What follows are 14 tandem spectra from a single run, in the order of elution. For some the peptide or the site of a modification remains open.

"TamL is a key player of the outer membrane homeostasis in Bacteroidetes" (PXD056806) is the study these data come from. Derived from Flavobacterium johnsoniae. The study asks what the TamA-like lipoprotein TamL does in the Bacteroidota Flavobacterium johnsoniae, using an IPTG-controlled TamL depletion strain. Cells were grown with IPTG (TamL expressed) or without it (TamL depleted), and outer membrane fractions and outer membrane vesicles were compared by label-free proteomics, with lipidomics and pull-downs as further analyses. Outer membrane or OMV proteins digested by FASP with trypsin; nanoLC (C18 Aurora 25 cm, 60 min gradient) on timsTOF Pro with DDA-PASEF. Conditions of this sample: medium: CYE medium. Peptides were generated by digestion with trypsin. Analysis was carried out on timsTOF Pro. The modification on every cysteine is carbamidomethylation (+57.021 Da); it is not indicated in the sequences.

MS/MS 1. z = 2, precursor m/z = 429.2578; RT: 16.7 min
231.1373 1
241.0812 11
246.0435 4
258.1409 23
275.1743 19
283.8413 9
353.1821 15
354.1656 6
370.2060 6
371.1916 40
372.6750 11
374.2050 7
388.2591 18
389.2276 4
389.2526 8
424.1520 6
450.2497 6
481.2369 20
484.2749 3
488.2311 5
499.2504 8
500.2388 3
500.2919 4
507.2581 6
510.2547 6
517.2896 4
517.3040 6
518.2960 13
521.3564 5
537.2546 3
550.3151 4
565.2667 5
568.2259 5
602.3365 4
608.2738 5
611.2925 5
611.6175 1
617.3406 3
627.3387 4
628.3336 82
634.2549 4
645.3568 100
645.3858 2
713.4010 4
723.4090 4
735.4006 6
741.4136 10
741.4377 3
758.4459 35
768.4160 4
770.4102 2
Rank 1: VIQELQK
Reliability: highly likely, 90%
Theoretical neutral mass: 856.5018 Da | Precursor mass error: -0.9 ppm | Explained intensity: 47% | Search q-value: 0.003 | Organism: Flavobacterium johnsoniae | Precursor neutral mass: 856.501 Da | Residues whose order the peaks leave open: Q6-K7
Ions assigned:
mz,ion
275.1743,y2
388.2591,y3
517.3040,y4
628.3336,y5-NH3
645.3568,y5
741.4136,y6-NH3
758.4459,y6

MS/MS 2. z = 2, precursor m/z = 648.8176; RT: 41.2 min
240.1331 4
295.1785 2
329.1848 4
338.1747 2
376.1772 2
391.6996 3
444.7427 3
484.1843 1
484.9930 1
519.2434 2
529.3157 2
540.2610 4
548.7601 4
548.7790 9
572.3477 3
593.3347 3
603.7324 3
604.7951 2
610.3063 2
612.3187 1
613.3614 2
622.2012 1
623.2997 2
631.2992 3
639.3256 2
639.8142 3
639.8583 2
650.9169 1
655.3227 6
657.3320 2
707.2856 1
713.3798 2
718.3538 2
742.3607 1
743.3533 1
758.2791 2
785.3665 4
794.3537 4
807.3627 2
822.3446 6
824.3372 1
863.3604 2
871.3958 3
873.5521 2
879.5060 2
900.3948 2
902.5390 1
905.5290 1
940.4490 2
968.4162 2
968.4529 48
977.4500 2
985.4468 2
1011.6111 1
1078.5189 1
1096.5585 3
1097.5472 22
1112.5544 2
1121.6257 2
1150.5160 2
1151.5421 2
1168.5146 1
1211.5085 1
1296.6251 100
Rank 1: unassigned
Precursor neutral mass: 1295.621 Da

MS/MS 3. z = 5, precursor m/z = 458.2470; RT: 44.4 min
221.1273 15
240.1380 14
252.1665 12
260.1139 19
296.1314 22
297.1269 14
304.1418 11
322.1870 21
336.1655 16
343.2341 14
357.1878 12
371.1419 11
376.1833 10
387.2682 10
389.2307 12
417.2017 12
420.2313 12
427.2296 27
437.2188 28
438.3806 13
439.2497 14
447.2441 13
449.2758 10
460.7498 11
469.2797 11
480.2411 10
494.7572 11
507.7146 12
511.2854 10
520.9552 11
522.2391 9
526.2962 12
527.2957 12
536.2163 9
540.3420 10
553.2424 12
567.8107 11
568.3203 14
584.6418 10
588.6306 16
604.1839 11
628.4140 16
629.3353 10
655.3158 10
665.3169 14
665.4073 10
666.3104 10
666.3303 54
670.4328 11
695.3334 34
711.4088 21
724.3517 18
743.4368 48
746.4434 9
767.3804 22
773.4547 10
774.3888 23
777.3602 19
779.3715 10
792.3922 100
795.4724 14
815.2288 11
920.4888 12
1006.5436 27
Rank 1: TFIGTHPGKDVTIKPGTFNEK
Reliability: highly likely, 90%
Theoretical neutral mass: 2286.2008 Da | Precursor mass error: -1.0 ppm | Explained intensity: 25% | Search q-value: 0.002 | Organism: Flavobacterium johnsoniae | Precursor neutral mass: 2286.199 Da | Residues whose order the peaks leave open: T1-V11, T12-I13, G16-N19, E20-K21
Ions assigned:
mz,ion
221.1273,a2
336.1655,internal-THP
343.2341,internal-TIK
460.7498,y8++
567.8107,y10++
695.3334,y6
774.3888,y7-H2O
792.3922,y7
920.4888,y8
1006.5436,b19++

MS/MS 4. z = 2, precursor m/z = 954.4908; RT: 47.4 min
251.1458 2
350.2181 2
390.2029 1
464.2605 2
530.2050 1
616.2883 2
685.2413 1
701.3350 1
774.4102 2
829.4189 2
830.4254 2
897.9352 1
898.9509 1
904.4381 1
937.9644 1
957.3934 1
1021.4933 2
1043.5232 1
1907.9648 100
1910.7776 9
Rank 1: LHVNYFLYNKPENEK
Reliability: highly likely, 90%
Theoretical neutral mass: 1906.9577 Da | Precursor mass error: +4.9 ppm | Explained intensity: 84% | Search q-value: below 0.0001 | Organism: Flavobacterium johnsoniae | Precursor neutral mass: 1906.967 Da | Residues whose order the peaks leave open: Y5-L7, Y8-K10, P11-E12, N13-K15
Ions assigned:
mz,ion
251.1458,b2
350.2181,b3
390.2029,y3
464.2605,b4
616.2883,y5
829.4189,y13++
897.9352,y14++
1021.4933,y8
1907.9648,p

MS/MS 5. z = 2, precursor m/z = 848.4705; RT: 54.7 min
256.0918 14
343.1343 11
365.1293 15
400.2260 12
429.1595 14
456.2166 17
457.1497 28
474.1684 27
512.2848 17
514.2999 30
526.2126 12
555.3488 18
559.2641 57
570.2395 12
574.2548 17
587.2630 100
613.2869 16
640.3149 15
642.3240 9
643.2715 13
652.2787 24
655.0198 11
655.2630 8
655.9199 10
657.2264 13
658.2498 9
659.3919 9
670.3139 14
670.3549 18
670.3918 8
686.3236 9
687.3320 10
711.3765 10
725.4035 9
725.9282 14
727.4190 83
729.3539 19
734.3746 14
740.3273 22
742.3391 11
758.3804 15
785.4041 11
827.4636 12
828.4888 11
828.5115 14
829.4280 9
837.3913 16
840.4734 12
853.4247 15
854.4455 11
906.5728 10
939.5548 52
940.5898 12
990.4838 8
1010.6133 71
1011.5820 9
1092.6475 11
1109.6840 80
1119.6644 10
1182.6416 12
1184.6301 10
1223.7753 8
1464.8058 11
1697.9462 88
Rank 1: MNNNIVAIVGRPNVGK
Reliability: almost certain, 99%
Theoretical neutral mass: 1694.9250 Da | Precursor mass error: +0.8 ppm | Explained intensity: 53% | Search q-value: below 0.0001 | Organism: Flavobacterium johnsoniae | Precursor neutral mass: 1694.926 Da | Residues whose order the peaks leave open: M1-N2, I8-V9, P12-K16
Ions assigned:
mz,ion
343.1343,internal-NNN
400.2260,y4-NH3
456.2166,internal-NNNI
457.1497,b4-NH3
474.1684,b4
514.2999,y5
555.3488,y11++
559.2641,a5
570.2395,b5-NH3
587.2630,b5
670.3918,y6
686.3236,b6
725.9282,y14++
727.4190,y7
740.3273,b7-NH3
853.4247,b8-NH3
939.5548,y9
1010.6133,y10
1092.6475,y11-NH3
1109.6840,y11
1182.6416,b11

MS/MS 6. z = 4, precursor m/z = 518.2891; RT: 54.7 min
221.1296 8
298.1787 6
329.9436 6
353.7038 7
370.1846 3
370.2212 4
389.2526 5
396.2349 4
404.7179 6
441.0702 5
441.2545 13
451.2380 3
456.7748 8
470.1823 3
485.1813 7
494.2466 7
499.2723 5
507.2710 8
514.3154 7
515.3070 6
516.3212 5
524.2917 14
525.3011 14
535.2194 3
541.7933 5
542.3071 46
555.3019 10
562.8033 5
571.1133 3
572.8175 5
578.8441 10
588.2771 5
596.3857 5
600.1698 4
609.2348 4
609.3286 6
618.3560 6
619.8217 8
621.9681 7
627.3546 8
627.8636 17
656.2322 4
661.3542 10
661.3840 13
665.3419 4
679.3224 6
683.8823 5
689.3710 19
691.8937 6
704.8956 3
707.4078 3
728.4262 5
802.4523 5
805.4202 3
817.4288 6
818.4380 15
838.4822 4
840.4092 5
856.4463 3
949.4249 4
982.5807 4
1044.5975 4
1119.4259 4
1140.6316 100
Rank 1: RVGGATFQIPMQIRPDRK
Reliability: highly likely, 90%
Theoretical neutral mass: 2069.1316 Da | Precursor mass error: -2.1 ppm | Explained intensity: 45% | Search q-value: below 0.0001 | Organism: Flavobacterium johnsoniae | Precursor neutral mass: 2069.127 Da | Residues whose order the peaks leave open: R1-G4, P10-M11, Q12-K18
Ions assigned:
mz,ion
221.1296,b5++
370.2212,b4
441.2545,b5
456.7748,y7++
524.2917,b6-H2O
542.3071,b6
618.3560,y10-H2O++
627.3546,y10++
689.3710,b7
817.4288,b8
818.4380,b15-NH3++
1140.6316,y9

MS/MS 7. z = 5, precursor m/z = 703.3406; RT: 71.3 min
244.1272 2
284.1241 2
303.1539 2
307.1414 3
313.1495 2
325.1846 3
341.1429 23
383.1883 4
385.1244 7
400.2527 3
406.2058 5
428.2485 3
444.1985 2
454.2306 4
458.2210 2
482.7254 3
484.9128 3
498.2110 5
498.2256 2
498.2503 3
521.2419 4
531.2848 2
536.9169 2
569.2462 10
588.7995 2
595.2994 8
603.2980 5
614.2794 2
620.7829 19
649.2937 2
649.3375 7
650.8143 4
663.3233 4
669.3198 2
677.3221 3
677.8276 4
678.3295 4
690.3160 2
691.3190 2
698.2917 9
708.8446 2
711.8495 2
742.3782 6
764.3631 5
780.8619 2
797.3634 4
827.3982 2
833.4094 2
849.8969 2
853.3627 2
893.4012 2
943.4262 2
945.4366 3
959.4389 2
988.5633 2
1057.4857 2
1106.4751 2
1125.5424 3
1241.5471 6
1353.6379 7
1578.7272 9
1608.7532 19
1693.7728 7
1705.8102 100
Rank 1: unknown
Precursor neutral mass: 3511.667 Da
Seems to contain ions of: SHCIAEVEKDAIPENLPPLTADFAEDKDVCK, 5+, precursor 703.14. Ions: y2 307.1414, b4 498.2110, y4 521.2419, b5 569.2462, y5 649.3375, b6 698.2917, y6 764.3631, b7 797.3634, y7 893.4012, b12 1353.6379, y14 1608.7532, y15 1705.8102

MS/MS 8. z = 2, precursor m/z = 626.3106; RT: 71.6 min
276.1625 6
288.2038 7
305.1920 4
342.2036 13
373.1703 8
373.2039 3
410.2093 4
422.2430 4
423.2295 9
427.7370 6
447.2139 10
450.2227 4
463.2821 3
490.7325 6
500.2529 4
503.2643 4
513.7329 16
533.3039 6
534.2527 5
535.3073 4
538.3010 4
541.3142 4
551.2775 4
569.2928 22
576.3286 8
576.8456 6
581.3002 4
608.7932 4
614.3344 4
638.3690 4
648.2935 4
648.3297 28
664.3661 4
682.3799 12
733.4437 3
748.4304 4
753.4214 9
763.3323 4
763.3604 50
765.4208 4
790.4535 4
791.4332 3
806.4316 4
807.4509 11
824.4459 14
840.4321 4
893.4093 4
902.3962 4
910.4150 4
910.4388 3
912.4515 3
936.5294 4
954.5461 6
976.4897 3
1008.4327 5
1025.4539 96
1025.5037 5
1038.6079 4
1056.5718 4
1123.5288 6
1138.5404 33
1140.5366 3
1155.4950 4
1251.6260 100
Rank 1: no peptide assigned
Precursor neutral mass: 1250.607 Da

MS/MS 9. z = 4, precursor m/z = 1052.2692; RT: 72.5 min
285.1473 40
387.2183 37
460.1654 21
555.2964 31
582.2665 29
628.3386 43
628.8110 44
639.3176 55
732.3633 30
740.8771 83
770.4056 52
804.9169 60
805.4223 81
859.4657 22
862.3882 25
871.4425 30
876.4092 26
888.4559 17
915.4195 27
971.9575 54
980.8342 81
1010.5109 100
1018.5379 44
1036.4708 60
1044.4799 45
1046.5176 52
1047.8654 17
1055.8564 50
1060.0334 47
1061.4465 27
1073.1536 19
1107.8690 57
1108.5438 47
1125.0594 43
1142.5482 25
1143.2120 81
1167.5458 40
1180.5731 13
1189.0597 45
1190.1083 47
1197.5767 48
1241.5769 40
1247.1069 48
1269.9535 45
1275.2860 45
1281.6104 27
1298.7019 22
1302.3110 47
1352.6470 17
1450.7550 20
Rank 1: NGLVSM(ox)LGVTNGNLNQSNEEVFYTAGPNTNTTHSPSILAK
Reliability: about even, 60%
Precursor neutral mass: 4205.048 Da
Ions assigned:
mz,ion
740.8771,y14++
804.9169,y16++
805.4223,y16++ isotope
1010.5109,y19++
1060.0334,y20++
1142.5482,b12-NH3
1180.5731,y22-NH3++

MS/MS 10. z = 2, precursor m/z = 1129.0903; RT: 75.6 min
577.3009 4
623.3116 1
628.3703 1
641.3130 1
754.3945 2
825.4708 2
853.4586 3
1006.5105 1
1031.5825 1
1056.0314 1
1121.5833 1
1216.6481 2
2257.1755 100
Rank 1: TPEEALIVSTWPEVKPFDAK
Reliability: highly likely, 90%
Theoretical neutral mass: 2256.1678 Da | Precursor mass error: -0.8 ppm | Explained intensity: 96% | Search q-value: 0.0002 | Organism: Flavobacterium johnsoniae | Precursor neutral mass: 2256.166 Da | Residues whose order the peaks leave open: T1-L6, S9-T10, W11-K15, P16-A19
Ions assigned:
mz,ion
577.3009,y5
623.3116,b6-H2O
641.3130,b6
754.3945,b7
825.4708,a8
853.4586,b8
1056.0314,b19++
1216.6481,y10
2257.1755,p

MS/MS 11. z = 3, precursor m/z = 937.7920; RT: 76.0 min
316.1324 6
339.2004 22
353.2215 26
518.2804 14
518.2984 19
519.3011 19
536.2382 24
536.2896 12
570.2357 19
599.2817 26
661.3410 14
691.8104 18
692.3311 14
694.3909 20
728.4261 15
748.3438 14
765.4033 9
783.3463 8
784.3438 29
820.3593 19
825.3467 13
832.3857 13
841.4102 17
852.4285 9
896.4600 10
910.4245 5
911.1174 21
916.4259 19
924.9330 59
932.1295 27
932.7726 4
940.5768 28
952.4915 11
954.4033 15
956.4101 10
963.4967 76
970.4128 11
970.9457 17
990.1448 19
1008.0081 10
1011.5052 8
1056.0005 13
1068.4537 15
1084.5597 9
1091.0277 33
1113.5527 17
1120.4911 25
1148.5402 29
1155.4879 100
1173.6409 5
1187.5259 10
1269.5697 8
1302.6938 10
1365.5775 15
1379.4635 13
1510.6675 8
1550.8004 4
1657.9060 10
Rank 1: FSIGINAM(ox)LPIQQNLSNGNMEANYR
Reliability: highly likely, 90%
Theoretical neutral mass: 2810.3480 Da | Precursor mass error: +2.2 ppm | Explained intensity: 37% | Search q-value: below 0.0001 | Organism: Flavobacterium johnsoniae | Precursor neutral mass: 2810.354 Da | Residues whose order the peaks leave open: F1-I5, N6-L9, P10-I11, N14-L15, G18-N19, M20-R25
Ions assigned:
mz,ion
339.2004,internal-PIQ
518.2984,b5
691.8104,y12++
694.3909,internal-PIQQNL
783.3463,y6
916.4259,y16-NH3++
924.9330,y16++
954.4033,y8
963.4967,b9
1068.4537,y9
1155.4879,y10
1173.6409,b11
1365.5775,y12-NH3
1510.6675,y13

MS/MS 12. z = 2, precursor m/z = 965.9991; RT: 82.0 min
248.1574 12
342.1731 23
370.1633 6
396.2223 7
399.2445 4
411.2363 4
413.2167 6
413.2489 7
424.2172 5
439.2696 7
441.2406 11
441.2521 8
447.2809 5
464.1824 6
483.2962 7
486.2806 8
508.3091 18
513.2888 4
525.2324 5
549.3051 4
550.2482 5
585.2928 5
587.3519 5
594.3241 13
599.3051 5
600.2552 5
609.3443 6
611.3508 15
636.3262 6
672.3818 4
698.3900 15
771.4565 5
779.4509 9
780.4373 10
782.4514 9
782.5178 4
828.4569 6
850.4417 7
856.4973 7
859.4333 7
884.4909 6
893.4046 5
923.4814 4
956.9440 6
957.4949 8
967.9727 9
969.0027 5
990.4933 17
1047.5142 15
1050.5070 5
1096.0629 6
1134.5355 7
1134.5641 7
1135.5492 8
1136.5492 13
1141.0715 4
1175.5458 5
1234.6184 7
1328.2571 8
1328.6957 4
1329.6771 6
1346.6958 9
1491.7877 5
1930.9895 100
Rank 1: VNQVGLSVSGGFDYFITK
Reliability: almost certain, 99%
Theoretical neutral mass: 1929.9836 Da | Precursor mass error: +0.0 ppm | Explained intensity: 36% | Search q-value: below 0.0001 | Organism: Flavobacterium johnsoniae | Precursor neutral mass: 1929.984 Da | Residues whose order the peaks leave open: V1-N2, G5-L6, G11-Y14, F15-I16, T17-K18
Ions assigned:
mz,ion
248.1574,y2
342.1731,b3
413.2489,a4
424.2172,b4-NH3
441.2406,b4
508.3091,y4
594.3241,b6-NH3
611.3508,b6
698.3900,b7
779.4509,b8-H2O
780.4373,b8-NH3
850.4417,y16-H2O++
859.4333,y16++
884.4909,b9
923.4814,b10-H2O
957.4949,p-NH3++
990.4933,y8
1047.5142,y9
1134.5355,y10

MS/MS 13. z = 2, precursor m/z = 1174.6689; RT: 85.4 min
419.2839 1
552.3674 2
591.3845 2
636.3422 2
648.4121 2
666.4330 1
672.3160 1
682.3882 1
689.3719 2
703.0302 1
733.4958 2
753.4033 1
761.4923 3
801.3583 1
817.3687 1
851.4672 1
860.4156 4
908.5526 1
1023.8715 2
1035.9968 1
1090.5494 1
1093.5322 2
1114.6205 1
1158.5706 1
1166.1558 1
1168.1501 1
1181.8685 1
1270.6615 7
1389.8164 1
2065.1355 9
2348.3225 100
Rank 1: LGLPPLGIFGIPLTVTGTQDNPK
Reliability: highly likely, 90%
Theoretical neutral mass: 2347.3151 Da | Precursor mass error: +3.5 ppm | Explained intensity: 82% | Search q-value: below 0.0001 | Organism: Flavobacterium johnsoniae | Precursor neutral mass: 2347.323 Da | Residues whose order the peaks leave open: L1-L3, P4-L6, G10-I11, P12-V15, T16-K23
Ions assigned:
mz,ion
591.3845,b6
648.4121,b7
733.4958,a8
761.4923,b8
860.4156,y8
908.5526,b9
1166.1558,p-NH3++
1270.6615,y12
2065.1355,y20
2348.3225,p

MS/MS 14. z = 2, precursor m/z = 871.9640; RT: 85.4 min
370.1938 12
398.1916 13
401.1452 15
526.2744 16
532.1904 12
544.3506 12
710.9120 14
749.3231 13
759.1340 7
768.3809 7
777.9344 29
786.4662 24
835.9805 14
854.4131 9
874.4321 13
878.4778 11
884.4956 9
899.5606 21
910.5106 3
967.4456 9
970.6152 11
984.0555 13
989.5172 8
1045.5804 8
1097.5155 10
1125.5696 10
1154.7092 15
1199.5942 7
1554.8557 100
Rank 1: GMPGMDAIALLENLGLK
Reliability: highly likely, 90%
Theoretical neutral mass: 1741.9107 Da | Precursor mass error: +1.6 ppm | Explained intensity: 47% | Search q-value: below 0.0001 | Organism: Flavobacterium johnsoniae | Precursor neutral mass: 1741.913 Da | Residues whose order the peaks leave open: G1-M2, P3-D6, A7-A9, L11-E12, N13-K17
Ions assigned:
mz,ion
544.3506,y5
777.9344,y15++
786.4662,y7
899.5606,y8
1154.7092,y11
1199.5942,b12
1554.8557,y15